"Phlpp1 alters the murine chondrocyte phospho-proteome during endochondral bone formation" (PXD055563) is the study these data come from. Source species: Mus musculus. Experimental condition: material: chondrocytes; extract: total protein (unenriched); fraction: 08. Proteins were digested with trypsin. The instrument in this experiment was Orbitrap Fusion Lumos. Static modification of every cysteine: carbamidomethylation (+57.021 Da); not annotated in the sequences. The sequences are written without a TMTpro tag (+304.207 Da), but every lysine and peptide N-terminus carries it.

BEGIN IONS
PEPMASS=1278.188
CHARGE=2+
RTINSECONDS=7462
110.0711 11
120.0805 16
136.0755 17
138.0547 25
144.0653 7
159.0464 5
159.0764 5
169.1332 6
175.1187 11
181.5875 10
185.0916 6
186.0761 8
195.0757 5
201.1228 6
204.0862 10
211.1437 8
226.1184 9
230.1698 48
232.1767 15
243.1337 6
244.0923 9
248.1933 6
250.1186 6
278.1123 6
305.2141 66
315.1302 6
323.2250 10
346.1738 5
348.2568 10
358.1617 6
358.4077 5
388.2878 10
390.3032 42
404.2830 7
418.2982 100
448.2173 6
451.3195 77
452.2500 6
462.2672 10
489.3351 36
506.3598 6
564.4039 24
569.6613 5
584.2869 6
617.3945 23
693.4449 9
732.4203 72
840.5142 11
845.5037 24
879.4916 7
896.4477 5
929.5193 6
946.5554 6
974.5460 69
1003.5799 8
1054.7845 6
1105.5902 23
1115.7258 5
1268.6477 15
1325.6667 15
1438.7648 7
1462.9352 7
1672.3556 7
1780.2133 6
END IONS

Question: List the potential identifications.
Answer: IAQDLEMYGINYFEIK (99%)

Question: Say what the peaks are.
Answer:
immonium F 120.0805
immonium Y 136.0755
int. LE 243.1337
int. QD 244.0923
int. NY-CO 250.1186
int. NY 278.1123
cleaved tag 305.2141
int. AQD 315.1302
int. DLE 358.1617
a1 390.3032
b1 418.2982
int. YGIN 448.2173
y1 451.3195
b2 489.3351
y2 564.4039
b3 617.3945
y3 693.4449
b4 732.4203
y4 840.5142
b5 845.5037
a6 946.5554
b6 974.5460
y5 1003.5799
b7 1105.5902
b8 1268.6477
b9 1325.6667
b10 1438.7648

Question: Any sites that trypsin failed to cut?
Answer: Count: 0.